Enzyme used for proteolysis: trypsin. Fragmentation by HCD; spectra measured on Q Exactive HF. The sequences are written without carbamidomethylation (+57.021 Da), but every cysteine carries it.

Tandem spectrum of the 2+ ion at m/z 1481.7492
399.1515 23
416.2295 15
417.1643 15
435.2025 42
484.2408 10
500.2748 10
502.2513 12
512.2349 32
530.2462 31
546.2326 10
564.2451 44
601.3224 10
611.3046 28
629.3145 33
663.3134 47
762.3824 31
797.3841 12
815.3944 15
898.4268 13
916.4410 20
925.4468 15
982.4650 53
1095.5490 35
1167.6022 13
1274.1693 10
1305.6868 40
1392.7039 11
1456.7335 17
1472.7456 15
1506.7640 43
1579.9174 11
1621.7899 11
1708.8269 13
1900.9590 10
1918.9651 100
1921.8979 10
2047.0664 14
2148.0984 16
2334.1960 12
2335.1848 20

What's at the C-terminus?
Lysine, written K.

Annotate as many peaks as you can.
435.2025 y3 | 564.2451 y4 | 663.3134 y5 | 762.3824 y6 | 925.4468 y7 | 982.4650 y8 | 1095.5490 y9 | 1305.6868 y11 | 1506.7640 y14 | 1621.7899 y15 | 1708.8269 y16 | 1918.9651 y18 | 2047.0664 y19 | 2148.0984 y20 | 2334.1960 y21 | 1167.6022 y21 2+ | 417.1643 b4 | 530.2462 b5 | 629.3145 b6 | 815.3944 b7 | 916.4410 b8 | 1456.7335 b13 | 546.2326 y4-H2O | 1900.9590 y18-H2O | 399.1515 b4-H2O | 512.2349 b5-H2O | 611.3046 b6-H2O | 797.3841 b7-H2O | 898.4268 b8-H2O | 502.2513 a5 | 601.3224 a6 | 1472.7456 p-H2O 2+ | 416.2295 int. WTK | 2335.1848 y21 isotope

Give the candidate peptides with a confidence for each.
ETADLVWTKPLSDGGSPILGYVVECQK (prob. 99%)

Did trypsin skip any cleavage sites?
None present.